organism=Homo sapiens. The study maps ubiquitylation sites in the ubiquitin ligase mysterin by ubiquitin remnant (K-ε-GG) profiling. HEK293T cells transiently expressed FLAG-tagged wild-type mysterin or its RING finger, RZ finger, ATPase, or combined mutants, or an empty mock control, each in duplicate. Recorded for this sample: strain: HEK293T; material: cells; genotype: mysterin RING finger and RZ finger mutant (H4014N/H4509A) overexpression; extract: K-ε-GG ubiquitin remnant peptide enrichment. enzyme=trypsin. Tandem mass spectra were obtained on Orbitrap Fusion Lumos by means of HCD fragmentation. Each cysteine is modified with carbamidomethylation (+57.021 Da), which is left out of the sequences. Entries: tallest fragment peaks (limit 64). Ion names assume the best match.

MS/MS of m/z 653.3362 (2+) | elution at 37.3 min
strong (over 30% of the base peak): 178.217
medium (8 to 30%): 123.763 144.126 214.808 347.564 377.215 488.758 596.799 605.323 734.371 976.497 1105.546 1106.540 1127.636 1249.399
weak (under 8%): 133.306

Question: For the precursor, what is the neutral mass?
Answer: The m/z less the proton mass (1.00728), all multiplied by 2, is 1304.658 Da.

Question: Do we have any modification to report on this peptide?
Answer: Yes. What should be reported: a diglycine remnant of ubiquitin on K4.

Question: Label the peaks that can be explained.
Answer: {"y3": 377.215, "y5": 605.323, "y6": 734.371, "y7": 976.497, "y7^2": 488.758, "y8": 1105.546, "y9^2": 596.799}

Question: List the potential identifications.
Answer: ISEK[GG]EEVTTR
Confidence: secure, 99%

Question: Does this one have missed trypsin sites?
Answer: No, none.

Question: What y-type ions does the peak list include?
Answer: y3, y5, y6, y7, y8 and y9.

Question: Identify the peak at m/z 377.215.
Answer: The m/z 377.215 peak is y3, meaning the last 3 residues (TTR), charge 1+.

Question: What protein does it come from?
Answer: Lamin-B2 (LMNB2, Q03252), residues 78 to 87.